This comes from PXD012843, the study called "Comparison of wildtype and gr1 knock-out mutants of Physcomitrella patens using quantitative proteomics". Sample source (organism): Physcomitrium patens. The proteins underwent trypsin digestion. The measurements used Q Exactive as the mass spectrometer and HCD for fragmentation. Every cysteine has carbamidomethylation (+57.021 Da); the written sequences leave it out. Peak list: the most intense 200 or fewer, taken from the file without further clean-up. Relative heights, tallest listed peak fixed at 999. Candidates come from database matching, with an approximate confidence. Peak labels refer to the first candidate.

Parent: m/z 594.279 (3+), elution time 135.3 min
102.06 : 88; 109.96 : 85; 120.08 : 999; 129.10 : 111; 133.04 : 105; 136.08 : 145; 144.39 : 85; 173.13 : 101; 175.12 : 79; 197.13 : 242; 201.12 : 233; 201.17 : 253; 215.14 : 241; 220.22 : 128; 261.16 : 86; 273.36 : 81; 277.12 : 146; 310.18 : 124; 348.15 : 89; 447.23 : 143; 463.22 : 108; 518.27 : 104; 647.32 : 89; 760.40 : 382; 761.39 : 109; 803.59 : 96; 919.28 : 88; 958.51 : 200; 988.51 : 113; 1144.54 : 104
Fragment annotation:
m/z 310.18: y2 +YK
m/z 447.23: y3 +H
m/z 518.27: y4 +A
m/z 647.32: y5 +E
m/z 760.40: y6 +L
m/z 988.51: y8 +DI
m/z 129.10: y1-H2O
m/z 102.06: a1
m/z 215.14: a2
m/z 261.16: int LF
m/z 277.12: int FE
m/z 120.08: F immonium
m/z 133.04: C(cam) immonium
m/z 136.08: Y immonium
Candidates, best first:
1) ELFENCDILEAHYK, 0.90
Chemical formula: C79H117N19O26S
Explained intensity: 58%
Bonds covered: 6 of 13
Protein's organism: Physcomitrium patens
Observed mass: 1779.815 Da
Residues whose order the peaks leave open: E1-C6, D7-I8, Y13-K14